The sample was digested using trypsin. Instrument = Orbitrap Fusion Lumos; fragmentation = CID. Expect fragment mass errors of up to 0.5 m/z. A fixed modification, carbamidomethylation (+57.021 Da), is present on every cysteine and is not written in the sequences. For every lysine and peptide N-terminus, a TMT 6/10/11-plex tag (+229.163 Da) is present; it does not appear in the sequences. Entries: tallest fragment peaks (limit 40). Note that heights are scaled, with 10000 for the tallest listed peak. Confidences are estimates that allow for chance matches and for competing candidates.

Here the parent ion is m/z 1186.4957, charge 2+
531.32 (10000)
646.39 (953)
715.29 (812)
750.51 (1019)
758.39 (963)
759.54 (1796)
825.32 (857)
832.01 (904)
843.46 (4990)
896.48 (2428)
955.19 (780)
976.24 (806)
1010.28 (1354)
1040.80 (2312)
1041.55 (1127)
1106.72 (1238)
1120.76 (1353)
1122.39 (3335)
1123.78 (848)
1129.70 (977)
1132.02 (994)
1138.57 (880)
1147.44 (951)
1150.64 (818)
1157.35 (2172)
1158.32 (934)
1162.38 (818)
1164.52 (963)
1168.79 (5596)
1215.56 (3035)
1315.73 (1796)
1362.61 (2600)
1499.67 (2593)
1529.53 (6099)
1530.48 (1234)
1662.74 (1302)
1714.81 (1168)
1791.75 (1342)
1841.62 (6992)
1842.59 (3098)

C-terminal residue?
L/I, that is, leucine or isoleucine.

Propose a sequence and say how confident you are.
VSDPSQPCDFHYECECI
Est. probability: 99%

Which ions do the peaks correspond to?
531.32	b3+
1841.62	y14+
1529.53	y11+
843.46	b6+
1842.59	y14+ iso1
1215.56	b9+
1362.61	b10+
1499.67	b11+
896.48	b13++
1157.35	y8+
1010.28	y7+
1791.75	b13+
1662.74	b12+
1530.48	y11+ iso1
750.51	b11++
1158.32	y8+ iso1
832.01	b12++
825.32	b6-H2O+
715.29	b5+